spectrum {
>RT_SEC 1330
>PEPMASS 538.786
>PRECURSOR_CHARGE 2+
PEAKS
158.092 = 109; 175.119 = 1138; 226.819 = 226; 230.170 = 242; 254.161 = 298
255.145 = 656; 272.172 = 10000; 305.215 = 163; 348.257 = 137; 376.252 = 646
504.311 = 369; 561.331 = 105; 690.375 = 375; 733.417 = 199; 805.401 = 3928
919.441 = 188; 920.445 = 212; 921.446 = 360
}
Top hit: (+304.21)-AQGEDPR
Assignment confidence: 0.99
Other possibilities: none close
Modified residues: a TMTpro tag on the N-terminus
Elemental formula: C38[13C]7H74N12[15N]2O16
Intensity explained: 93%
Bonds covered: 6 of 6
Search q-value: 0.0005
Precursor neutral mass: 1075.557 Da
Peaks accounted for: 158.092: y1-17 | 175.119: y1 | 254.161: y2-18 | 255.145: y2-17 | 272.172: y2 | 305.215: intact tag | 348.257: a1 | 376.252: b1 | 504.311: b2 | 561.331: b3 | 690.375: b4 | 805.401: b5

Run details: Digestion: trypsin. For these measurements the instrument was Orbitrap Fusion Lumos.